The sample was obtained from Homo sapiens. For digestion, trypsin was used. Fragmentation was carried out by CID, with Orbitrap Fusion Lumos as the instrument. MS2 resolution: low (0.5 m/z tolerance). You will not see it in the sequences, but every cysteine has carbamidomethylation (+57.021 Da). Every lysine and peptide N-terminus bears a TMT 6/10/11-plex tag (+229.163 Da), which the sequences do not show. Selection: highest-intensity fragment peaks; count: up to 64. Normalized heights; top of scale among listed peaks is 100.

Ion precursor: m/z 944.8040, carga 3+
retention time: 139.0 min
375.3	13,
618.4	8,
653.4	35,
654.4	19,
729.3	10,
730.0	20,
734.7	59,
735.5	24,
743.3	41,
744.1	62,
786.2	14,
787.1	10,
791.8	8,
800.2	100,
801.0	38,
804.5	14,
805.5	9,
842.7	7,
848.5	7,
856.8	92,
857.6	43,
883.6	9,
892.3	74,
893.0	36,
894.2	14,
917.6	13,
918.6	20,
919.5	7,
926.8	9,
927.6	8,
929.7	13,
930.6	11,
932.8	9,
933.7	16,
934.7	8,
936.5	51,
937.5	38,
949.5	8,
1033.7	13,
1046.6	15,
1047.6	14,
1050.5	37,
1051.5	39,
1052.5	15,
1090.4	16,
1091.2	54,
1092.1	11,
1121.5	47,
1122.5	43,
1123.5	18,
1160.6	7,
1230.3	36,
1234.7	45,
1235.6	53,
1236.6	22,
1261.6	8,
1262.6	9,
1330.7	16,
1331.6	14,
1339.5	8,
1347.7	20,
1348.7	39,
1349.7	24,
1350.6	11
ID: STEAWIENTSHLLANPADYDSLR
Est. probability: 99%
Mods: only the fixed ones
Mass error: -1.0 ppm
Explained intensity: 47%
Bonds covered: 13 of 22
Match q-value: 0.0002
Neutral mass: 2831.390 Da
Order not fixed by the main ion series: S1-W5, P16-D18, Y19-D20, S21-R23
Fragment assignments: 800.2 is b12(2+), 856.8 is b13(2+), 892.3 is b14(2+), 936.5 is y8, 1121.5 is y10, 1234.7 is y11, 743.3 is b11(2+) or y13(2+), 1348.7 is b10, 937.5 is y8 iso1, 1050.5 is y9, 653.4 is y5, 1349.7 is b10 iso1, 1347.7 is y12, 654.4 is y5 iso1, 1330.7 is b10-H2O or y12-NH3, 1046.6 is b7, 804.5 is b5, 375.3 is y3, 917.6 is b6, 805.5 is b5 iso1, 1261.6 is b9, 1160.6 is b8